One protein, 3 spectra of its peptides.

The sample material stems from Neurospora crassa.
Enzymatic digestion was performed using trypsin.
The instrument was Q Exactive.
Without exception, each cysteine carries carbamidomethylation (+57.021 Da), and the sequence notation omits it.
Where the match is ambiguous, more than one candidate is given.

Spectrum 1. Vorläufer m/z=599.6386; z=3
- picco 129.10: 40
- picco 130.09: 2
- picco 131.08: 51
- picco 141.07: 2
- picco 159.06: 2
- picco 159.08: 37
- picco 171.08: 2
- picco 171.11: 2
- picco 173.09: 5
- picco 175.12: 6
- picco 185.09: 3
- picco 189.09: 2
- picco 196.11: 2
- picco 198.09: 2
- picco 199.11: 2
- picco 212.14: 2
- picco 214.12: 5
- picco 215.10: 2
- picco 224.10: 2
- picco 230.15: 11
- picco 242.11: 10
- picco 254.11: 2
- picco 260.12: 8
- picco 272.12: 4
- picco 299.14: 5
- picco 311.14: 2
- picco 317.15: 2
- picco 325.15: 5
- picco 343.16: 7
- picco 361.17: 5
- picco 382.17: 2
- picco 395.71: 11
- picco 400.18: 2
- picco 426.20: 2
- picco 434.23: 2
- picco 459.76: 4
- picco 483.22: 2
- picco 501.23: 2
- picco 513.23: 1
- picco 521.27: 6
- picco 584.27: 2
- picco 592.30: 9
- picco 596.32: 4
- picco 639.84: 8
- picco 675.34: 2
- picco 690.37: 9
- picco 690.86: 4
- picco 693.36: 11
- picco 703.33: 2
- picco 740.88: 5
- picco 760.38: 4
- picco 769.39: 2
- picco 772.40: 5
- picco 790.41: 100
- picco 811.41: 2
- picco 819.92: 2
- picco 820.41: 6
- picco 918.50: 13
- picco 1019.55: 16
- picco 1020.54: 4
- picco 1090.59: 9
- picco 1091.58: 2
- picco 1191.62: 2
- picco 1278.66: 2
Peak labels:
m/z 131.08: a2
m/z 141.07: b2-H2O
m/z 159.08: b2
m/z 171.08: internal-TS-H2O
m/z 171.11: internal-PT-CO
m/z 173.09: internal-AT
m/z 175.12: y1
m/z 189.09: internal-TS
m/z 199.11: internal-PT
m/z 212.14: internal-TK-H2O
m/z 230.15: internal-TK
m/z 242.11: b3-H2O
m/z 260.12: b3
m/z 299.14: b4-H2O
m/z 317.15: b4
m/z 361.17: internal-TGTT
m/z 395.71: y8++
m/z 400.18: b5-H2O
m/z 434.23: y4
m/z 459.76: y9++
m/z 501.23: b6-H2O
m/z 521.27: y5
m/z 592.30: y6
m/z 596.32: y12++
m/z 639.84: y13++
m/z 675.34: y7-H2O
m/z 690.37: y14++
m/z 693.36: y7
m/z 740.88: y15++
m/z 760.38: y16-H2O++
m/z 769.39: y16++
m/z 772.40: y8-H2O
m/z 790.41: y8
m/z 811.41: y17-NH3++
m/z 819.92: y17++
m/z 918.50: y9
m/z 1019.55: y10
m/z 1090.59: y11
m/z 1191.62: y12
m/z 1278.66: y13
Best hit: SATGTTSTATKPTASSATR (confidence 99%)

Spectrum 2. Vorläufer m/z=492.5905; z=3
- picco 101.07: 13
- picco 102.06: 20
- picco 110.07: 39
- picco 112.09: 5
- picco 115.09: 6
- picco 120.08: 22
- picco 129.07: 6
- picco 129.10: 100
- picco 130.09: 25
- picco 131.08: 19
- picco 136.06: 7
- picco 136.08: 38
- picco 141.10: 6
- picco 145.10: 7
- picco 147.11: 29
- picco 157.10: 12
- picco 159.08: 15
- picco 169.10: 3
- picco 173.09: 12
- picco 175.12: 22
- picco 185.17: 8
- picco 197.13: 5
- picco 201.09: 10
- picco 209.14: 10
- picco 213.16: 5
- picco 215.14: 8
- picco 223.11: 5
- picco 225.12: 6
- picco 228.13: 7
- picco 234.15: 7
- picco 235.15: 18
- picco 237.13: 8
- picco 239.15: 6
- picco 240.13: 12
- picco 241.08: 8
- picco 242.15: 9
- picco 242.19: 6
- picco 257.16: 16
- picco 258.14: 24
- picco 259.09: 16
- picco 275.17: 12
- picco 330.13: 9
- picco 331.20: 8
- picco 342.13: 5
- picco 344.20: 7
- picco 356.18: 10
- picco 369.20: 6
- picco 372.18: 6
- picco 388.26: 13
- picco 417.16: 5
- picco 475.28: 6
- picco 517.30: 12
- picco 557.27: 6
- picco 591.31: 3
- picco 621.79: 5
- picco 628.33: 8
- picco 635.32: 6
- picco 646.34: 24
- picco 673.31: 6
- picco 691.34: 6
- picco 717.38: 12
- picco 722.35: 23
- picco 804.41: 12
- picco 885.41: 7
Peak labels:
m/z 101.07: Imm-Q
m/z 102.06: Imm-E
m/z 129.10: y1-H2O
m/z 130.09: y1-NH3
m/z 147.11: y1
m/z 242.19: b2
m/z 257.16: y2-H2O
m/z 258.14: y2-NH3
m/z 275.17: y2
m/z 330.13: internal-AEE
m/z 388.26: y3
m/z 417.16: internal-SAEE
m/z 517.30: y4
m/z 646.34: y5
m/z 717.38: y6
m/z 804.41: y7
Best hit: LKEETASAEELQK (confidence 99%)

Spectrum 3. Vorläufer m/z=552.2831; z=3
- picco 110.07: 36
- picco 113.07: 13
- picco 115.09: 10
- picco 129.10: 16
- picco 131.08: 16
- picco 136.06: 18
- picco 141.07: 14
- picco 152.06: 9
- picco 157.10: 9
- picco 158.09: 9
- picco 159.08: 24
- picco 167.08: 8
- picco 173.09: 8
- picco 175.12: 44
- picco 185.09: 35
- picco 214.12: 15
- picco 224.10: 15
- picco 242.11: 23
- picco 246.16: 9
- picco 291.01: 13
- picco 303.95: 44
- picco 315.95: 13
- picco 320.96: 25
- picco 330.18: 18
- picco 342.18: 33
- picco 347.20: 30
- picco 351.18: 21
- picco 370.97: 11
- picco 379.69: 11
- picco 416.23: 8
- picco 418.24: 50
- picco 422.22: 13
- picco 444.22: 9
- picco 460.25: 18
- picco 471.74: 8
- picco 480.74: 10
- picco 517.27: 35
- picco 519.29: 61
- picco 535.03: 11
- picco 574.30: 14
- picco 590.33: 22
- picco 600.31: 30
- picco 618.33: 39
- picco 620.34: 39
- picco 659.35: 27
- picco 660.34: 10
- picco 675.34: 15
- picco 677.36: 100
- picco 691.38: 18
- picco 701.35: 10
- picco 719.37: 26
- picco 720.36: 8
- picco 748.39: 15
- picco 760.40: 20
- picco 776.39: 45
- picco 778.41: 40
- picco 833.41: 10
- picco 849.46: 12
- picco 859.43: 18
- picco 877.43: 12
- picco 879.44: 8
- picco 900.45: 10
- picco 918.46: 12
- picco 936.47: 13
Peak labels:
m/z 131.08: internal-TG-CO
m/z 141.07: internal-TG-H2O
m/z 158.09: y1-NH3
m/z 159.08: internal-TG
m/z 173.09: internal-TA
m/z 175.12: y1
m/z 246.16: y2
m/z 330.18: y3-NH3
m/z 342.18: b3-NH3
m/z 347.20: y3
m/z 351.18: b7-H2O++
m/z 379.69: b8-H2O++
m/z 418.24: y4
m/z 460.25: b4
m/z 480.74: b10-H2O++
m/z 517.27: b5
m/z 519.29: y5
m/z 590.33: a6
m/z 600.31: b6-H2O
m/z 618.33: b6
m/z 620.34: y6
m/z 659.35: y7-H2O
m/z 677.36: y7
m/z 691.38: a7
m/z 701.35: b7-H2O
m/z 719.37: b7
m/z 748.39: a8
m/z 760.40: y8-H2O
m/z 776.39: b8
m/z 778.41: y8
m/z 859.43: b9-H2O
m/z 918.46: y10-H2O
m/z 936.47: y10
Best hit: RTTTGTTGTTGTTATAR (confidence 99%)

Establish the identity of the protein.
ELK domain-containing protein (NCU04826, Q7S6K9).

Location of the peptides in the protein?
RTTTGTTGTTGTTATAR (99-115), SATGTTSTATKPTASSATR (117-135), LKEETASAEELQK (622-634).

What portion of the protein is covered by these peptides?
Coverage: 49 of 1422 residues, 3%.